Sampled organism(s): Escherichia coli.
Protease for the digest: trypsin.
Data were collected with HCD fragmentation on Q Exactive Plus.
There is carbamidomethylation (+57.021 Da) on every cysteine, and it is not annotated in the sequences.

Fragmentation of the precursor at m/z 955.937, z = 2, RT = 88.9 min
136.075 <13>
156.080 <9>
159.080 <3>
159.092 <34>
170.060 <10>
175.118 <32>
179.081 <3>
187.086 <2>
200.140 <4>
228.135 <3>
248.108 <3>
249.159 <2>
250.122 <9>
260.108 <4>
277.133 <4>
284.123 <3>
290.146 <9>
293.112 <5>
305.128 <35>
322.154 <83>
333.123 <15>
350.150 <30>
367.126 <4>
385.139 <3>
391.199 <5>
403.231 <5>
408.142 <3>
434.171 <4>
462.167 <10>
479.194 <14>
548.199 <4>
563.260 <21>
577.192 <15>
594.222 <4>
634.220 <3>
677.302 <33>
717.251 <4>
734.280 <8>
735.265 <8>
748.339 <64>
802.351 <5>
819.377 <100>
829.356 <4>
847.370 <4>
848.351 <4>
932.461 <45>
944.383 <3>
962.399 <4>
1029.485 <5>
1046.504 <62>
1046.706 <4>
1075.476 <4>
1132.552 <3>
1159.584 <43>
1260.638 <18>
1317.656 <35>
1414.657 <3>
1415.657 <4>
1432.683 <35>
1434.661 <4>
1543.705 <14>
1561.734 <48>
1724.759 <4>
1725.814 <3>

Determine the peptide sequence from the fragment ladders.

Charge 2+ and m/z 955.937 put the neutral mass of the precursor at 1909.859 Da.

We read the y series from the C-terminus, starting from water plus a proton (19.018):
y1 175.118: +156.100 = R
y2 290.146: +115.028 = D
y3 403.231: +113.085 = L/I
y4 563.260: +160.029 = C(+57.02)
y5 677.302: +114.042 = N
y6 748.339: +71.037 = A
y7 819.377: +71.038 = A
y8 932.461: +113.084 = L/I
y9 1046.504: +114.043 = N
y10 1159.584: +113.080 = L/I
y11 1260.638: +101.054 = T
y12 1317.656: +57.018 = G
y13 1432.683: +115.027 = D
y14 1561.734: +129.051 = E
Going from the last y ion to the whole peptide (MH+): 349.13 = a gap that may be W + Y (this step gives no order)

b series from the N-terminal end, starting value H+ (1.007):
b2 350.150: +349.143 = a gap that may be W + Y (this step gives no order)
b3 479.194: +129.044 = E
b4 594.222: +115.028 = D

Partial sequence: {349.143}EDGTLNLAANCLDR. Each L may be isoleucine.

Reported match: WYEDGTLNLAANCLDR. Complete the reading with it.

349.143: WY, 349.143 by calculation
Whole peptide: calculated 1909.863 Da, measured 1909.859.

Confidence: firm, 99%
Explained peaks:
136.075: Imm-Y
159.092: Imm-W
175.118: y1
200.140: internal LN-CO
228.135: internal LN
290.146: y2
293.112: internal YE
322.154: a2
350.150: b2
403.231: y3
408.142: internal YED
479.194: b3
563.260: y4
594.222: b4
677.302: y5
734.280: b6-H2O
748.339: y6
802.351: y7-NH3
819.377: y7
847.370: b7-H2O
932.461: y8
1029.485: y9-NH3
1046.504: y9
1075.476: b9-NH3
1159.584: y10
1260.638: y11
1317.656: y12
1415.657: y13-NH3
1432.683: y13
1543.705: y14-H2O
1561.734: y14